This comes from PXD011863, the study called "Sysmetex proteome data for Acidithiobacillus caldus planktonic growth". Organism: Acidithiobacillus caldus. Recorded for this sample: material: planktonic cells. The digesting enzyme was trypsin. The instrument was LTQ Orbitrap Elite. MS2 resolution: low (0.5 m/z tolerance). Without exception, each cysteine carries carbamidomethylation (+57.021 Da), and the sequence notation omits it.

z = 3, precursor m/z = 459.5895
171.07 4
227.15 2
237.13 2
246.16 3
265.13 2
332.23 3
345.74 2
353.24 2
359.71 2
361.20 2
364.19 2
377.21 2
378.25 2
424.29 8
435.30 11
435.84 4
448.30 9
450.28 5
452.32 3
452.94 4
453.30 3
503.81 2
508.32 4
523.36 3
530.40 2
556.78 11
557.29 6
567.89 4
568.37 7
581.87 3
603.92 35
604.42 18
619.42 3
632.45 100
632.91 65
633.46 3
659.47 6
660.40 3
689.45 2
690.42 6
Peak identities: 171.07 (b2), 332.23 (y3), 353.24 (b4-H2O), 424.29 (b8^2), 435.30 (y8^2), 503.81 (y9^2), 508.32 (b5), 523.36 (b10^2), 530.40 (y5), 568.37 (y10^2), 603.92 (y11^2), 632.45 (y12^2), 659.47 (y6), 660.40 (y6 iso1)
Sequence: LGAEHPIEVVGQK, probability 99%
Formula: C61H101N17O19
Error: +0.5 ppm
Matched intensity: 53%
Bonds covered: 8 of 12
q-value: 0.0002
Protein match: Ketol-acid reductoisomerase (NADP(+)) (ilvC, A0A1E7YUT8)
Residues: 307-319
Neutral mass: 1375.747 Da
Residues the ladder does not order: P6-I7, G11-K13